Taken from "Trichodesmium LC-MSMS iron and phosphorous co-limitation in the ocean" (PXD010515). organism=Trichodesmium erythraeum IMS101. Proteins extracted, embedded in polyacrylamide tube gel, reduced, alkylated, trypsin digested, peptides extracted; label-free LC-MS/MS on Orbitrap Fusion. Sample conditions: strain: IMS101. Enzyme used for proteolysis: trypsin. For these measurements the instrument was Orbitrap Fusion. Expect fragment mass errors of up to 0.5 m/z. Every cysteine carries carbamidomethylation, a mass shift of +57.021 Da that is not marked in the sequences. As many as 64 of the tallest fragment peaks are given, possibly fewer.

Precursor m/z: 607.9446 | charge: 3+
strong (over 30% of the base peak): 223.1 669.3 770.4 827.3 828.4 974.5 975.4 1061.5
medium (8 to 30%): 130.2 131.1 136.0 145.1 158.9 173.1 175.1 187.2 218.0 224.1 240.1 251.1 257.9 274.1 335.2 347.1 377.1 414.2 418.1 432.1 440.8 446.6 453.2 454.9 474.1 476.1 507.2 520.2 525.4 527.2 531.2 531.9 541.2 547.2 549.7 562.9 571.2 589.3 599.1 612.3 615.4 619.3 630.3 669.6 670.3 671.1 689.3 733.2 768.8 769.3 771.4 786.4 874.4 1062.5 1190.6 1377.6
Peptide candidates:
* ATLCGEESFGTGSNHVR [very high, 99%]
Mods: only the fixed ones | Formula: C74H116N24O28S | Calculated monoisotopic mass: 1820.8112 Da | Precursor mass error: +0.4 ppm | Intensity explained: 53% | Cleavages seen: 14 of 16 | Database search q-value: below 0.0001 | From protein: phosphoglucomutase (alpha-D-glucose-1,6-bisphosphate-dependent) (Tery_1084, Q116X2) | Species: Trichodesmium erythraeum | Observed mass: 1820.812 Da
Assignments: [(145.1, "a2"), (173.1, "b2"), (175.1, "y1"), (274.1, "y2"), (335.2, "y6++"), (414.2, "y8++"), (418.1, "a4"), (440.8, "y12+++"), (507.2, "y4-H2O"), (525.4, "y4"), (527.2, "b10++"), (531.2, "y10++"), (612.3, "y5"), (669.3, "y6"), (689.3, "y13++"), (733.2, "a7"), (768.8, "y14++"), (770.4, "y7"), (771.4, "y7 M+1"), (827.3, "y8"), (828.4, "y8 M+1"), (974.5, "y9"), (975.4, "y9 M+1"), (1061.5, "y10"), (1062.5, "y10 M+1"), (1190.6, "y11")]